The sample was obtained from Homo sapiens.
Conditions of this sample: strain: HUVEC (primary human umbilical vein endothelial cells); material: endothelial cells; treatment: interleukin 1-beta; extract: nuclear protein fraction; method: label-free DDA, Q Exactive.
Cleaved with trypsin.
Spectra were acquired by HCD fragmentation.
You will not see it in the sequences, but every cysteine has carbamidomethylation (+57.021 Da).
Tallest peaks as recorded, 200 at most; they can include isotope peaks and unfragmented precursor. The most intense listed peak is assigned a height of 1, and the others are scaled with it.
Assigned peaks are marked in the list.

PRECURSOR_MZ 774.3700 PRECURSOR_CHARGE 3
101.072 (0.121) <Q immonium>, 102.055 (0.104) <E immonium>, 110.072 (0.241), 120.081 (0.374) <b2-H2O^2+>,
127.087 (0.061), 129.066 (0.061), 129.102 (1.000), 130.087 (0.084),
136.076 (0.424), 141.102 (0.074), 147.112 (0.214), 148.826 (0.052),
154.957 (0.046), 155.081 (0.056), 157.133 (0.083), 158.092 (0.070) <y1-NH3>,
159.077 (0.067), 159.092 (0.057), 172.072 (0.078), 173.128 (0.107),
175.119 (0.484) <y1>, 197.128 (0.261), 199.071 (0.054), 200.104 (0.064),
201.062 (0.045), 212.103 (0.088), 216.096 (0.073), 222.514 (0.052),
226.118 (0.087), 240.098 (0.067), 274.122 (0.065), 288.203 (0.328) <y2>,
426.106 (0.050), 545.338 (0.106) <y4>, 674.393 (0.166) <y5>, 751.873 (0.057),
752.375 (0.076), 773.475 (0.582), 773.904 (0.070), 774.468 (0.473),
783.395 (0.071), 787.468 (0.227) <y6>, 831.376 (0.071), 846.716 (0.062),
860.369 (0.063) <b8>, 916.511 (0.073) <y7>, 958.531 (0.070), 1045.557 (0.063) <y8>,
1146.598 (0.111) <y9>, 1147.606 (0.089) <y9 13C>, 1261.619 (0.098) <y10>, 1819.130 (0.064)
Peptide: KQGEDNSTAQDTEELEKEIR as its M+1 isotope (confidence 90%)
Mods: none
Elemental formula: C93H154N28O41
Theoretical neutral mass: 2319.0826 Da
Matched intensity: 32%
Cleavages seen: 10 of 19
Observed mass: 2320.088 Da (M+1 peak)
Order not fixed by the main ion series: K1-T8, A9-Q10, K17-E18